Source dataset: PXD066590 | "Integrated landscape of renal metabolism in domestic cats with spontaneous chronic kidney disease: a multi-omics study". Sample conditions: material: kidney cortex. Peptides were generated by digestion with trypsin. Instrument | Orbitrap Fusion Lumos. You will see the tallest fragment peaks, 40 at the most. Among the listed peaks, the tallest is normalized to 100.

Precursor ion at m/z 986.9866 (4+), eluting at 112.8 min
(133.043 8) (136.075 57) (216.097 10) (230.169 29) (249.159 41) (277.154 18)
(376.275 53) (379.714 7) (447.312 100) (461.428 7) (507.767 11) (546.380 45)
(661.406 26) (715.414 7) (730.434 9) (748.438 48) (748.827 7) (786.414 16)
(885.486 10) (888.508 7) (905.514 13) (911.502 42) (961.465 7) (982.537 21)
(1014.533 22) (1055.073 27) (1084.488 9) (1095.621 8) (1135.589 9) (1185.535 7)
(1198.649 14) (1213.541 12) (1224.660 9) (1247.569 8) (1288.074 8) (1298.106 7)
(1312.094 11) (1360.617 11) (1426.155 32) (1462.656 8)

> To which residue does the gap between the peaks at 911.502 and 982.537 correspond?
The separation is 71.035, consistent with alanine (A) at residue mass 71.037.

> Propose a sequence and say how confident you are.
1. YLTNAYSRDEFTNTC(+57.02)PSDK(+229.16)EVEIAYSDVAK(+229.16) 0.99

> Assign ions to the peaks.
Imm-C(cam) at 133.04, Imm-Y at 136.08, int. TN at 216.10, cleaved tag at 230.17, a2+ at 249.16, b2+ at 277.15, y1+ at 376.28, y2+ at 447.31, y3+ at 546.38, y4+ at 661.41, int. K(+229.16)EVE at 715.41, y5-H2O+ at 730.43, y5+ at 748.44, int. PSDK(+229.16)E at 786.41, int. PSDK(+229.16)EV at 885.49, y12++ at 905.51, y6+ at 911.50, y7+ at 982.54, y15++ at 1055.07, y8+ at 1095.62, b10+ at 1213.54, y9+ at 1224.66, b11+ at 1360.62

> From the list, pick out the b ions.
b2, b10 and b11.

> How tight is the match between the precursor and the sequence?
theoretical_mz=986.9871; error=-0.5 ppm.

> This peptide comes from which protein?
Chloride intracellular channel protein (CLIC4, A0ABI8AD37), residues 220 to 249.